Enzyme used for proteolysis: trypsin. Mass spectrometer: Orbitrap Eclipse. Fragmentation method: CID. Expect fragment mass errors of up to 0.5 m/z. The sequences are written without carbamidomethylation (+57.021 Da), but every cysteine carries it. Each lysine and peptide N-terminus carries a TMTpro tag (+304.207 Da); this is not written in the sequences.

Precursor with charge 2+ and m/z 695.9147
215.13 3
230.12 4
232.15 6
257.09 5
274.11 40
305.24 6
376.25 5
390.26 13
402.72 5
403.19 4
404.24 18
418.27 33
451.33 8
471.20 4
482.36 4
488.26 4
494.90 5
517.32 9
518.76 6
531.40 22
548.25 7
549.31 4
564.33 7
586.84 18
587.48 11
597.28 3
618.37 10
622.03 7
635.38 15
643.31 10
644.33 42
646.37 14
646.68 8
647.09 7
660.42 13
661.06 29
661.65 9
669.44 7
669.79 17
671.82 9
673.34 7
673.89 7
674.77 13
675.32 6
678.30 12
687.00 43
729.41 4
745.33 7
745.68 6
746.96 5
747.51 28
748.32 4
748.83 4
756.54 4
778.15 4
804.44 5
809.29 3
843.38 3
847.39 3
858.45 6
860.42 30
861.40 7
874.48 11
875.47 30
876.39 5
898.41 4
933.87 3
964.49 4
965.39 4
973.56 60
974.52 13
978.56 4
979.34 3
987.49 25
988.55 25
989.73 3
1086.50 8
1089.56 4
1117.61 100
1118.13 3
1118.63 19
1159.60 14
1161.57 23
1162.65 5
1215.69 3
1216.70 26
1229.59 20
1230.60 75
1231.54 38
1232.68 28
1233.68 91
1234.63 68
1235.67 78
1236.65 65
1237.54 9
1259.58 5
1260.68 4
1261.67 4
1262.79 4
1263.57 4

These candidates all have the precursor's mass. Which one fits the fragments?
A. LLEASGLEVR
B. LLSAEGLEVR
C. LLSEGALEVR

C
The b and y ions that match come to 11 for A, 11 for B and 15 for C.

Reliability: 99%
Identified fragments: 257.09 (y2-NH3), 274.11 (y2), 390.26 (a1), 403.19 (y3), 418.27 (b1), 531.40 (b2), 618.37 (b3), 644.33 (y6), 687.00 (precursor-H2O(2+)), 729.41 (b4-H2O), 747.51 (b4), 748.32 (b4+i), 804.44 (b5), 843.38 (y8-NH3), 860.42 (y8), 861.40 (y8+i), 875.47 (b6), 876.39 (b6+i), 973.56 (y9), 974.52 (y9+i), 988.55 (b7), 989.73 (b7+i), 1117.61 (b8), 1216.70 (b9)